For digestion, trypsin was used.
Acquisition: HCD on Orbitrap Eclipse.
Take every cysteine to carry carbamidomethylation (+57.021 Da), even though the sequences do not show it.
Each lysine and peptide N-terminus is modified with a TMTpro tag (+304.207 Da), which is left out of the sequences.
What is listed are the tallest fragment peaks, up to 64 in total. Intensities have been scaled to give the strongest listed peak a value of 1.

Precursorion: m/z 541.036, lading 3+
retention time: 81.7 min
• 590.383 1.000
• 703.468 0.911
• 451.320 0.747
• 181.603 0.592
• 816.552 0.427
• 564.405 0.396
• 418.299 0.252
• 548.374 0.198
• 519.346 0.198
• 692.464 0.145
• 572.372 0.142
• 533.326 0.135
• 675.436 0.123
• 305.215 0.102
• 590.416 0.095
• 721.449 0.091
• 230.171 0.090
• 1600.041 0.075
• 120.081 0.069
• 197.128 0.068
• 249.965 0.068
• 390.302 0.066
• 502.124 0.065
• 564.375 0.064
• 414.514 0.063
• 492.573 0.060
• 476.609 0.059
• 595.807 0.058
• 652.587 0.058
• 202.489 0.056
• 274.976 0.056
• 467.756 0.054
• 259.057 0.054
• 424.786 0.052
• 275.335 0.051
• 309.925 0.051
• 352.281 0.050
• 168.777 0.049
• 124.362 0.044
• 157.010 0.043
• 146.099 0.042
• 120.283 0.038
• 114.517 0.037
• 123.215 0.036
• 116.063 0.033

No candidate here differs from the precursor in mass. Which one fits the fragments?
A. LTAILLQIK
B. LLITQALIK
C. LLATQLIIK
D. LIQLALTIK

Result: A, LTAILLQIK. Ion types: b and y; matched: 8 for A, 3 for B, 4 for C and 3 for D.

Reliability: near certain
Peak assignments:
305.215: whole tag
390.302: a1
418.299: b1
451.320: y1
519.346: b2
564.405: y2
572.372: b3-H2O
590.383: b3
675.436: y3-NH3
692.464: y3
703.468: b4
816.552: b5